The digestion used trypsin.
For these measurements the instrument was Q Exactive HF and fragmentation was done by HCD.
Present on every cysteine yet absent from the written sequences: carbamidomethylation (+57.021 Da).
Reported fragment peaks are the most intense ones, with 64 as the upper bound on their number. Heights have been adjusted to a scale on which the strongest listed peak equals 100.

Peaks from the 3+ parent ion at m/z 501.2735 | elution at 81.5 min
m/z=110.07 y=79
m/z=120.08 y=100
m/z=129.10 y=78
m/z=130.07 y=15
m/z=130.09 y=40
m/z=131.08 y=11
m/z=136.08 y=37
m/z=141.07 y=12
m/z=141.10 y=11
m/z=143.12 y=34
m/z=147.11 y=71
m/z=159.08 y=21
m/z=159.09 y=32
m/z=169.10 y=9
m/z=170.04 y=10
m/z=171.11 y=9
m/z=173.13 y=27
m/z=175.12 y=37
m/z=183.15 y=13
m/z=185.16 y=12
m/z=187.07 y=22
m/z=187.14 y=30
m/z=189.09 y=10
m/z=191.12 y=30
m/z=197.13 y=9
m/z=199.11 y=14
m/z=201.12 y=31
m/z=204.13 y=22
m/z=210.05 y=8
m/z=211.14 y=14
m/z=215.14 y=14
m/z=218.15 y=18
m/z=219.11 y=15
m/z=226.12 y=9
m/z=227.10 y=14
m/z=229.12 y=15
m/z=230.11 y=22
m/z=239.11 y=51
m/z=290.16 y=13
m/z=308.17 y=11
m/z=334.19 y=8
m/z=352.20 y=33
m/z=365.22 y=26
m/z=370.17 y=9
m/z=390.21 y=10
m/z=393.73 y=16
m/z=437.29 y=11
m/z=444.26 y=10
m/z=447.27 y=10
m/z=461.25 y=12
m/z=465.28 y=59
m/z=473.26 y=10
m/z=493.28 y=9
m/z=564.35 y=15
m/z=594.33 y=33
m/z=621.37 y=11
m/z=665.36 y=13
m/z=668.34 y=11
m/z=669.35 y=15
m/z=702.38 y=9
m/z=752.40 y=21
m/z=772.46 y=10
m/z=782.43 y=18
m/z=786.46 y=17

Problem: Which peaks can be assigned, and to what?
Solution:
147.11: y1 +K
218.15: y2 +A
365.22: y3 +F
493.28: y4 +Q
594.33: y5 +T
665.36: y6 +A
752.40: y7 +S
239.11: b2 +HT
352.20: b3 +L
465.28: b4 +L
564.35: b5 +V
621.37: b6 +G
129.10: y1-H2O
130.09: y1-NH3
201.12: y2-NH3
334.19: b3-H2O
447.27: b4-H2O
669.35: b13-H2O(2+)
437.29: a4
131.08: int SA-CO
141.07: int SA-H2O
159.08: int SA
187.07: int GE
187.14: int TL-CO
191.12: int FA-CO
197.13: int TL-H2O
215.14: int TL
219.11: int FA
230.11: int TQ
110.07: imm. H
120.08: imm. F

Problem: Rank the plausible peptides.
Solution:
1. HTLLVGESATQFAK [99%]

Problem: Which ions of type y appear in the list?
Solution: y1, y2, y3, y4, y5, y6 and y7.

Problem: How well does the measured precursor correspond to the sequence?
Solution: The mass error is +3.3 ppm, as the calculated m/z is 501.2718.